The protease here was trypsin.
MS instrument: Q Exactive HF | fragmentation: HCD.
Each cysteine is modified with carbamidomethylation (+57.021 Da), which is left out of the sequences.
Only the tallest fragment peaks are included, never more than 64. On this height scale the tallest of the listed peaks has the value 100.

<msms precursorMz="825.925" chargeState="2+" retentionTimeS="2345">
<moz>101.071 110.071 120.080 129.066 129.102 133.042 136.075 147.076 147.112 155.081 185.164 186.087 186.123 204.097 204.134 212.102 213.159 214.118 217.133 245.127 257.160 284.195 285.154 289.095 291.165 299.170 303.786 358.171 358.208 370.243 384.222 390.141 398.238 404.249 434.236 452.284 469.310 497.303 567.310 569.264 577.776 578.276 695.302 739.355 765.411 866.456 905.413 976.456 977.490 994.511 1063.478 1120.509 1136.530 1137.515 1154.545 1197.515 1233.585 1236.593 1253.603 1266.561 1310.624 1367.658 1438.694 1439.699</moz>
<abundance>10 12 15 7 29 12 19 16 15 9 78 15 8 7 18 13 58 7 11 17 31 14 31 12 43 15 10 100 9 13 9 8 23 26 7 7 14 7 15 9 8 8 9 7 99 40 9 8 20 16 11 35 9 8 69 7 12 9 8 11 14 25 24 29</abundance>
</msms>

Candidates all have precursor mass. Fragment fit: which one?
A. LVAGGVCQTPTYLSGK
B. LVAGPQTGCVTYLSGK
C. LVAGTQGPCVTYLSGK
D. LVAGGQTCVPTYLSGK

Selected: A, LVAGGVCQTPTYLSGK. Number of matched b and y ions: 18 for A, 10 for B, 10 for C and 13 for D.

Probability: 0.99
Matched peaks: 101.071 imm. Q, 129.066 AG internal, 129.102 y(1)-H2O, 133.042 imm. C(cam), 136.075 imm. Y, 147.112 y(1), 185.164 a(2), 186.087 AGG internal, 186.123 y(2)-H2O, 204.134 y(2), 213.159 b(2), 214.118 GGV internal, 284.195 b(3), 285.154 VAGG internal, 289.095 CQ internal, 291.165 y(3), 370.243 a(5), 390.141 CQT internal, 398.238 b(5), 404.249 y(4), 469.310 a(6), 497.303 b(6), 567.310 y(5), 569.264 y(10)-NH3++, 577.776 y(10)++, 578.276 y(10)++ M+1, 765.411 y(7), 866.456 y(8), 977.490 y(9)-NH3, 994.511 y(9), 1136.530 y(10)-H2O, 1137.515 y(10)-NH3, 1154.545 y(10), 1236.593 y(11)-NH3, 1253.603 y(11), 1310.624 y(12), 1367.658 y(13), 1438.694 y(14), 1439.699 y(14) M+1